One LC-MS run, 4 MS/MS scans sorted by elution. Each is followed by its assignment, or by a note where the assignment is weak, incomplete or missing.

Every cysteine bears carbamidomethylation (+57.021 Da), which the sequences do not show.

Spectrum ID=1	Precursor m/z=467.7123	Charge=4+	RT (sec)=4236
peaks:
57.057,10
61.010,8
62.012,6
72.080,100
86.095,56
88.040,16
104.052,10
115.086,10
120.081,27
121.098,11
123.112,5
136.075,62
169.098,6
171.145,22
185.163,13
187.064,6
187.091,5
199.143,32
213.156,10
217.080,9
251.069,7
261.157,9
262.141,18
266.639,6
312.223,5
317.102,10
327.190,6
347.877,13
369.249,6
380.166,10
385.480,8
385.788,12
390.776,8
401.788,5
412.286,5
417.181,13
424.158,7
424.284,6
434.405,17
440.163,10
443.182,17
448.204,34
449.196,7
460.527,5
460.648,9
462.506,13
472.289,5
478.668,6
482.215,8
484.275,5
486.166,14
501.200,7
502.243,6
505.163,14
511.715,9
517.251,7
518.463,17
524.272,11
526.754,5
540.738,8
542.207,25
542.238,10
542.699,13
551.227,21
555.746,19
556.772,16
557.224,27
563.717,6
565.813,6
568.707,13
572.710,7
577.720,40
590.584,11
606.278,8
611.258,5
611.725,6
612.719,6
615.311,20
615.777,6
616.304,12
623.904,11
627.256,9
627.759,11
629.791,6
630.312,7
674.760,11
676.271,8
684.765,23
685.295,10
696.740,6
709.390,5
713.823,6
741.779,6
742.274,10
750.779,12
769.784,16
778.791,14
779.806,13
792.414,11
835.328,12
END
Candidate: VVIGMDVAASEFYGEDK and a potassium ion in place of a proton (+37.956 Da), position not fixed by the fragments, very likely, 90%
Peak assignments: 262.141: y2; 448.204: y4; 611.258: y5; 542.207: y9++; 577.720: y10++; 627.256: y11++; 684.765: y12++; 778.791: y14++; 835.328: y15++; 199.143: b2; 312.223: b3; 369.249: b4; 615.311: b6; 187.091: y3-H2O++; 568.707: y10-H2O++; 676.271: y12-NH3++; 741.779: y13-NH3++; 769.784: y14-H2O++; 171.145: a2; 185.163: int. VI-CO; 213.156: int. VI; 72.080: V immonium; 86.095: L/I immonium; 104.052: M immonium; 120.081: F immonium; 136.075: Y immonium; 627.759: y11++ isotope

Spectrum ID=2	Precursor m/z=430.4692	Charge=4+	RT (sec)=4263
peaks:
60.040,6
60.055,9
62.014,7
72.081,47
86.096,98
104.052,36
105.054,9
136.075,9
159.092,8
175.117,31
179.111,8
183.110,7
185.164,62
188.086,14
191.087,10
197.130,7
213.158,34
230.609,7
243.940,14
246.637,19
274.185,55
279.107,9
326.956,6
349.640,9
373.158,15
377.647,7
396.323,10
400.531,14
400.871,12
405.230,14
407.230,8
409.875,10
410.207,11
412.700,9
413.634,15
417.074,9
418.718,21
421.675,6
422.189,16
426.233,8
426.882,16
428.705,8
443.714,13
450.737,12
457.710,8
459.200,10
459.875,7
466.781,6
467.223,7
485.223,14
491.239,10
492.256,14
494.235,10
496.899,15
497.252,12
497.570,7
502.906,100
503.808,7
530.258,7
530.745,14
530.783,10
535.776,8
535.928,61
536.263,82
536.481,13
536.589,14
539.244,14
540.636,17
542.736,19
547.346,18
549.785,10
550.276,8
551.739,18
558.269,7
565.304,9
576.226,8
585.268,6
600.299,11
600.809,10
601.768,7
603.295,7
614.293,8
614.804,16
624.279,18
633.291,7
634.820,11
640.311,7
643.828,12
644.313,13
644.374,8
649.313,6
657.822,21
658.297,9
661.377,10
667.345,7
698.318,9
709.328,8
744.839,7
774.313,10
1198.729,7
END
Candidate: LVLEVAQHLGESMVR plus a calcium ion in place of two protons (+37.947 Da), site not determined, very likely, 90%
Peak assignments: 175.117: y1; 274.185: y2; 405.230: y3; 492.256: y4; 246.637: y4++; 422.189: y11+++; 502.906: y13+++; 535.928: y14+++; 213.158: b2; 614.293: b11++; 657.822: b12++; 349.640: y6-H2O++; 624.279: y11-NH3++; 744.839: y13-H2O++; 649.313: b12-NH3++; 185.164: a2; 72.081: V immonium; 86.096: L/I immonium; 104.052: M immonium; 105.054: M immonium isotope; 536.263: y14+++ isotope

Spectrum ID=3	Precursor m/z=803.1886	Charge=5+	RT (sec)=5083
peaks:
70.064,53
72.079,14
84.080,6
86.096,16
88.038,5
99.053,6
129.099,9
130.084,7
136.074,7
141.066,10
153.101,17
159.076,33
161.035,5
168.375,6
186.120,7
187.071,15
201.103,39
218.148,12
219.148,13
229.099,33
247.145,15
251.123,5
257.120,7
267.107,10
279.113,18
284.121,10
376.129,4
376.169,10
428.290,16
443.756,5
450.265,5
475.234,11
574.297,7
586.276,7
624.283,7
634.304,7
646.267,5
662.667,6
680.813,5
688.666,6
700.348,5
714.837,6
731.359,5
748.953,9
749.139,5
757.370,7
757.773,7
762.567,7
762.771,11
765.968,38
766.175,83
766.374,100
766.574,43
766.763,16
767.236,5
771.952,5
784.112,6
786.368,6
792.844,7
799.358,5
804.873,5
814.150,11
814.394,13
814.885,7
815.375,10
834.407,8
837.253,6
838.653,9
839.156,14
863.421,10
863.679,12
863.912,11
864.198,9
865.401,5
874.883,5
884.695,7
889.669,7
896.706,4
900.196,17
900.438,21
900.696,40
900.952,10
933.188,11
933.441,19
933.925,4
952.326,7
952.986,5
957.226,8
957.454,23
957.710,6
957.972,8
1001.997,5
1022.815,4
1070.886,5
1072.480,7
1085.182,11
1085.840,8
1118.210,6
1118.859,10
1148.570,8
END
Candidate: none found

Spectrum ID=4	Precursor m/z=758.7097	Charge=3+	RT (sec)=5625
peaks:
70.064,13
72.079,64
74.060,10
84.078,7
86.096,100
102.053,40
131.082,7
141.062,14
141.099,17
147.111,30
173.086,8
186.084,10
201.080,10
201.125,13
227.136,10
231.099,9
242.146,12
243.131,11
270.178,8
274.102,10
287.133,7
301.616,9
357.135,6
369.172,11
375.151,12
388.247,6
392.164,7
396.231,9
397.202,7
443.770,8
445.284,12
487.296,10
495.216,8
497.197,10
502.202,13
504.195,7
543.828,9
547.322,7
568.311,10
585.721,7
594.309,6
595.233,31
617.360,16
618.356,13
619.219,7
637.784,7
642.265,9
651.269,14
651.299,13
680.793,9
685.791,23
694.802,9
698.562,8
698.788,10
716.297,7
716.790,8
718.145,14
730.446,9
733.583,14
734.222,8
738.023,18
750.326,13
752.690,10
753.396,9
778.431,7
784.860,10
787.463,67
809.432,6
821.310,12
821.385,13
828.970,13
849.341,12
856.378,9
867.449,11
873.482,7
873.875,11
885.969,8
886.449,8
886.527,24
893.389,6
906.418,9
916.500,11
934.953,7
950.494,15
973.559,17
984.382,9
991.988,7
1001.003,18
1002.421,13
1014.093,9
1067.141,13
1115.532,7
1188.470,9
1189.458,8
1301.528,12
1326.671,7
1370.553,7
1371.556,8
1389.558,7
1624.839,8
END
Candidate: SGETEDTFIADLSVGLATGQIK with a sodium ion in place of a proton (+21.982 Da); the site is not settled, very likely, 90%
Peak assignments: 147.111: y1; 74.060: y1++; 445.284: y4; 617.360: y6; 730.446: y7; 787.463: y8; 886.527: y9; 443.770: y9++; 973.559: y10; 487.296: y10++; 543.828: y11++; 885.969: y17++; 950.494: y18++; 1001.003: y19++; 274.102: b3; 375.151: b4; 504.195: b5; 1002.421: b9; 1188.470: b11; 1301.528: b12; 991.988: y19-H2O++; 357.135: b4-H2O; 984.382: b9-H2O; 1370.553: b13-H2O; 752.690: p-H2O+++; 201.125: int. LS; 231.099: int. ET; 270.178: int. VGL; 287.133: int. TGQ; 72.079: V immonium; 86.096: L/I immonium; 1371.556: b13-H2O isotope

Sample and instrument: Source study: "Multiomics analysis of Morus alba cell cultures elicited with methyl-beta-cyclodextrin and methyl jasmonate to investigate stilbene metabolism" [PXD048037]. The sample derives from Morus alba. Sample conditions: material: suspension culture cells; extract: total protein, phenol extraction, tryptic digest; treatment: control (unelicited); time: 24 h. Digestion of the proteins employed trypsin. Setup: 6550 iFunnel Q-TOF LC/MS, CID.